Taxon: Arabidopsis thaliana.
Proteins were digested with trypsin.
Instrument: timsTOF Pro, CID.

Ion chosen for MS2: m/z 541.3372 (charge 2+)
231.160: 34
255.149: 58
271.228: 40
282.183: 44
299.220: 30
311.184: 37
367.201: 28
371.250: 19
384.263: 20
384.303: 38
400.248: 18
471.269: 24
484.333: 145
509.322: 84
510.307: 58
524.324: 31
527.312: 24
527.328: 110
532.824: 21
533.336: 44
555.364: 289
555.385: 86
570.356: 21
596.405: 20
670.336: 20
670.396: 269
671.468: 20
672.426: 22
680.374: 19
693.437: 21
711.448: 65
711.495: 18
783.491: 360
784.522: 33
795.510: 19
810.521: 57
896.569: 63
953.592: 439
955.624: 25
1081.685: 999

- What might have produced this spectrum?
  KGLLDAIVPR
Confidence: 99%

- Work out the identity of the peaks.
  371.250 [y(3)] | 484.333 [y(4)] | 555.364 [y(5)] | 670.396 [y(6)] | 783.491 [y(7)] | 896.569 [y(8)] | 953.592 [y(9)] | 527.328 [b(5)] | 711.448 [b(7)] | 810.521 [b(8)] | 255.149 [y(2)-NH3] | 282.183 [b(3)-NH3] | 509.322 [b(5)-H2O] | 510.307 [b(5)-NH3] | 693.437 [b(7)-H2O] | 532.824 [parent-NH3++] | 1081.685 [parent]

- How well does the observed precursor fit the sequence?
  The calculated m/z comes out at 541.3400, for an error of -5.2 ppm.